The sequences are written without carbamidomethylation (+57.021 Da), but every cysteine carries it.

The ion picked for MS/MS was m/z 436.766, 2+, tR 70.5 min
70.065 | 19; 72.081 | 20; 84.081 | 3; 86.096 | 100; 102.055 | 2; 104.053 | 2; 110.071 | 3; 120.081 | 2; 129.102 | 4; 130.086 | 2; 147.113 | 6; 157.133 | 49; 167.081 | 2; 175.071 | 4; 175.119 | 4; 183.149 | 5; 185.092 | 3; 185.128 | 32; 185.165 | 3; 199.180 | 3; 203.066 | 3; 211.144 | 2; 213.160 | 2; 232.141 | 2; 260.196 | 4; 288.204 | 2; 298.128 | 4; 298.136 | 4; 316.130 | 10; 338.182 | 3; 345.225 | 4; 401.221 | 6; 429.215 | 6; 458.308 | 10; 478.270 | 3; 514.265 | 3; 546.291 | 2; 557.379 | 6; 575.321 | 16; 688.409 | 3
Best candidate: ALLPSMIK, probability 99%
Modifications: none
Chemical formula: C40H73N9O10S
Monoisotopic mass: 871.5201 Da
Intensity explained: 75%
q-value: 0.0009
Observed mass: 871.517 Da
Assigned peaks:
70.065 | 19 [immonium P]; 72.081 | 20 [n/a]; 84.081 | 3 [immonium K-NH3]; 86.096 | 100 [immonium L/I]; 102.055 | 2 [n/a]; 104.053 | 2 [immonium M]; 110.071 | 3 [n/a]; 120.081 | 2 [n/a]; 129.102 | 4 [y1-H2O+]; 130.086 | 2 [y1-NH3+]; 147.113 | 6 [y1+]; 157.133 | 49 [a2+]; 167.081 | 2 [internal PS-H2O]; 175.071 | 4 [n/a]; 175.119 | 4 [n/a]; 183.149 | 5 [internal LP-CO]; 185.092 | 3 [internal PS]; 185.128 | 32 [b2+]; 185.165 | 3 [n/a]; 199.180 | 3 [n/a]; 203.066 | 3 [n/a]; 211.144 | 2 [internal LP]; 213.160 | 2 [n/a]; 232.141 | 2 [n/a]; 260.196 | 4 [y2+]; 288.204 | 2 [n/a]; 298.128 | 4 [n/a]; 298.136 | 4 [n/a]; 316.130 | 10 [internal PSM]; 338.182 | 3 [n/a]; 345.225 | 4 [n/a]; 401.221 | 6 [n/a]; 429.215 | 6 [internal LPSM]; 458.308 | 10 [n/a]; 478.270 | 3 [y4+]; 514.265 | 3 [n/a]; 546.291 | 2 [n/a]; 557.379 | 6 [n/a]; 575.321 | 16 [y5+]; 688.409 | 3 [y6+]

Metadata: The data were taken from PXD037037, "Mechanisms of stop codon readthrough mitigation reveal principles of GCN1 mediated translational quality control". The study's record names Caenorhabditis elegans and Homo sapiens. The sample was digested using trypsin. Acquisition: HCD on Q Exactive HF.